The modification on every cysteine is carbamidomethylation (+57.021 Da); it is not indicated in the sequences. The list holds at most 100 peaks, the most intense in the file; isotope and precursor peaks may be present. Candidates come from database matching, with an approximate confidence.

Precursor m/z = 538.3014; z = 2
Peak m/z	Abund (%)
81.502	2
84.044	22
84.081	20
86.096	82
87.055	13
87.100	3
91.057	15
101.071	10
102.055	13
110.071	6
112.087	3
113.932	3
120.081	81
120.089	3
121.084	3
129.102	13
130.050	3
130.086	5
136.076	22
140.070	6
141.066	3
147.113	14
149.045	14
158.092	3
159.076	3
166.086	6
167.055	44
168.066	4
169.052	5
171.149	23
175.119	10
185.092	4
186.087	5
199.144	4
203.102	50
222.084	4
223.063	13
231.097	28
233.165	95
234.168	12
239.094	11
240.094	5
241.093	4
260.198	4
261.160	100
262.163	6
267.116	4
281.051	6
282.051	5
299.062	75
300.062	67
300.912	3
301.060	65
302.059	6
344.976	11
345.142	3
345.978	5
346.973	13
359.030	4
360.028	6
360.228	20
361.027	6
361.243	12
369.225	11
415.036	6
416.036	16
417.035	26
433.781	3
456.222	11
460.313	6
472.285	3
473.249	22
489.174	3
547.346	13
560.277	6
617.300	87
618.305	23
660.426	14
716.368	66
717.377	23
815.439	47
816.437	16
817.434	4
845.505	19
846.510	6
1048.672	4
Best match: TENALSVTLK [tentative, 50%]; TENAISVTLK [tentative, 50%]
Matched peaks, taking the likeliest candidate: 147.113: y1 +K, 260.198: y2 +L, 361.243: y3 +T, 460.313: y4 +V, 547.346: y5 +S, 660.426: y6 +L, 845.505: y8 +NA, 231.097: b2 +TE, 345.142: b3 +N, 129.102: y1-H2O, 130.086: y1-NH3, 203.102: a2, 84.044: imm. E-H2O, 84.081: imm. K-NH3, 86.096: imm. L/I, 87.055: imm. N, 102.055: imm. E, 87.100: imm. L/I iso1, 846.510: y8 iso1

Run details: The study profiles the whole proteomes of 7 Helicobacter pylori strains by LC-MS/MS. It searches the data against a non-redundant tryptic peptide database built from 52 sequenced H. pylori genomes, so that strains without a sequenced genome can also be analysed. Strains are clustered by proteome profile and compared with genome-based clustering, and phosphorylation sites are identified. Sample details: organism: Helicobacter pylori. The sample was digested using trypsin.